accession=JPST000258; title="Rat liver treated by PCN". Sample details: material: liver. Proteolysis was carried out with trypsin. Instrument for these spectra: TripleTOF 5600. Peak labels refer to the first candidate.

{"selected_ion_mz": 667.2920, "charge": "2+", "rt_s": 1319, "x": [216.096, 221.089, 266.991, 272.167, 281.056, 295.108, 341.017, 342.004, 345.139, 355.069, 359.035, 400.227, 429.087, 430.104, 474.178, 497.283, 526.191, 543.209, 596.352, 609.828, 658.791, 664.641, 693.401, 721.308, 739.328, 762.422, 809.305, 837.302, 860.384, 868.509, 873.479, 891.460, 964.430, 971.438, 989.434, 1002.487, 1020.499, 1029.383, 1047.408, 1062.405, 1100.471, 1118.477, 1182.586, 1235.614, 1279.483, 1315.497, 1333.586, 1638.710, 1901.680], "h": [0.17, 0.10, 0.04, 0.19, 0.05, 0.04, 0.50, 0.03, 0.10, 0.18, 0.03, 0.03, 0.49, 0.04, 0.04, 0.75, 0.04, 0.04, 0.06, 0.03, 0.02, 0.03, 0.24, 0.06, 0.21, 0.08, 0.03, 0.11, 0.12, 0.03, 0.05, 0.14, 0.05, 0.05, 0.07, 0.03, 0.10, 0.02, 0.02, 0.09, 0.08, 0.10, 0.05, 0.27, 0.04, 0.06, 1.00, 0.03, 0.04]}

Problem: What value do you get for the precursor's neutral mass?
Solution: The calculation (m/z − 1.00728) × 2 returns 1332.569 Da.

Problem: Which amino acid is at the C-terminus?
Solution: Arginine (R).

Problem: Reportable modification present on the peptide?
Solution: Yes - phosphorylation on S5.

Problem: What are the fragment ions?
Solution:
mz,ion
272.167,y_2 +PR
400.227,y_3 +Q
497.283,y_4 +P
596.352,y_5 +V
693.401,y_6 +P
860.384,y_7 +S(+79.97)
989.434,y_8 +E
1118.477,y_9 +E
216.096,b_2 +SQ
345.139,b_3 +E
474.178,b_4 +E
837.302,b_7 +S(+79.97)PV
1062.405,b_9 +PQ
762.422,y_7-H3PO4
891.460,y_8-H3PO4
971.438,y_8-H2O
1020.499,y_9-H3PO4
1100.471,y_9-H2O
543.209,b_5-H3PO4
739.328,b_7-H3PO4
964.430,b_9-H3PO4
809.305,a_7

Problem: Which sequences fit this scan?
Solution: {"SQEES(+79.97)PVPQPR": "99%"}

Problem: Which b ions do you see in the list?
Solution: b2, b3, b4, b7 and b9.

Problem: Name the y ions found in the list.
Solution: y2, y3, y4, y5, y6, y7, y8 and y9.

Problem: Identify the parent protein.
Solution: Tight junction protein 2 (Tjp2, A0ABK0LFN1, Rattus norvegicus), residues 527 to 537; number of other genes with the same peptide: 2.